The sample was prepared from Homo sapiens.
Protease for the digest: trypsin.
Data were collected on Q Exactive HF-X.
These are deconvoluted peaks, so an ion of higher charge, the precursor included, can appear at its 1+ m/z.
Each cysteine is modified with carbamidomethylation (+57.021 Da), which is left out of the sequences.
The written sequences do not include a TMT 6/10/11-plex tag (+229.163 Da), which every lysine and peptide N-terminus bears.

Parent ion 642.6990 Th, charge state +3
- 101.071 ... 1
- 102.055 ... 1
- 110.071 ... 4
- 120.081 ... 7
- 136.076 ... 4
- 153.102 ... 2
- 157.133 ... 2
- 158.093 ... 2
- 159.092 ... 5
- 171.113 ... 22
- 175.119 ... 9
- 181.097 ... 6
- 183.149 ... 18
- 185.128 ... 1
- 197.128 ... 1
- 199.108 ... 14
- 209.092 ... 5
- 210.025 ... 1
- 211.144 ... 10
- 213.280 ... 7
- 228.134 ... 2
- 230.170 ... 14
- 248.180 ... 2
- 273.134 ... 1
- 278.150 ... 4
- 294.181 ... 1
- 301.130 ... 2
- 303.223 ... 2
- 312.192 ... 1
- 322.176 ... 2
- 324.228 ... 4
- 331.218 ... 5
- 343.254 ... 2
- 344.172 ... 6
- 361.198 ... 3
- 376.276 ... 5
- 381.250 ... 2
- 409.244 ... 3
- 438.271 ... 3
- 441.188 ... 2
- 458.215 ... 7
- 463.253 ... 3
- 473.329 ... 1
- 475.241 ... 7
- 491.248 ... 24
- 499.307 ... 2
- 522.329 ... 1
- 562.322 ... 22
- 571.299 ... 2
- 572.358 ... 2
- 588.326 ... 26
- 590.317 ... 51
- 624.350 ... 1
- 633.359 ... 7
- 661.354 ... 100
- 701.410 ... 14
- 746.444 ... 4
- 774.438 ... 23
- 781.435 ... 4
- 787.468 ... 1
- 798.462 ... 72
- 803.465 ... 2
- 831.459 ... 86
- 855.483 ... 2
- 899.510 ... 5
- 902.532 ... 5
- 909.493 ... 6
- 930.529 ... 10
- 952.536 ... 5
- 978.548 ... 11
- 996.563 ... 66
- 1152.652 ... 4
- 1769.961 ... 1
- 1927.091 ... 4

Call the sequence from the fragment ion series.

Since the precursor at m/z 642.6990 has charge 3+, its neutral mass is 1925.075 Da.

y ladder, read from the C-terminal end, beginning with water plus a proton (19.018):
y1 175.119: +156.101 = R
y2 361.198: +186.079 = W
y3 475.241: +114.043 = N
y4 588.326: +113.085 = L/I
y5 701.410: +113.084 = L/I
y6 798.462: +97.052 = P
y7 899.510: +101.048 = T
y8 996.563: +97.053 = P
y? 1152.652: +156.089 = maybe R, or G + V; order not shown
From: last y ion; to: whole peptide (MH+); difference: 773.43 = a gap that this step does not resolve

Reading from the N-terminal end, the b series starts at a proton (1.007):
b1 331.218: +330.211 = T with the terminal +229.16
b2 491.248: +160.030 = C(+57.02)
b3 590.317: +99.069 = V
b4 661.354: +71.037 = A
b5 774.438: +113.084 = L/I
b6 831.459: +57.021 = G
b7 930.529: +99.070 = V

matched_peptide = TCVAIGVPTPIINWR; calculated_mass = 1925.076 Da. The ladders do not distinguish L from I.

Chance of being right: 0.99
What each peak is: 661.354 -> b4, 831.459 -> b6, 798.462 -> y6, 996.563 -> y8, 590.317 -> b3, 588.326 -> y4, 491.248 -> b2, 774.438 -> b5, 562.322 -> a3, 171.113 -> int(VA), 183.149 -> int(PI-CO), 701.410 -> y5, 199.108 -> int(PT), 230.170 -> whole tag, 978.548 -> y8-H2O, 211.144 -> int(PI), 930.529 -> b7, 175.119 -> y1, 633.359 -> a4, 475.241 -> y3, 458.215 -> y3-NH3, 181.097 -> int(PT-H2O), 344.172 -> y2-NH3, 331.218 -> b1, 159.092 -> W immonium, 902.532 -> a7, 899.510 -> y7, 746.444 -> a5, 1152.652 -> y10, 781.435 -> y6-NH3, 324.228 -> int(PII), 409.244 -> int(PTPI), 438.271 -> int(PIIN), 463.253 -> a2, 361.198 -> y2, 301.130 -> int(NW), 228.134 -> int(IN), 157.133 -> int(AI-CO), 158.093 -> y1-NH3, 571.299 -> y4-NH3, 303.223 -> a1, 803.465 -> a6, 312.192 -> int(TPI), 522.329 -> int(PTPII), 624.350 -> int(PIINW), 185.128 -> int(AI), 197.128 -> int(VP), 273.134 -> int(NW-CO), 294.181 -> int(TPI-H2O)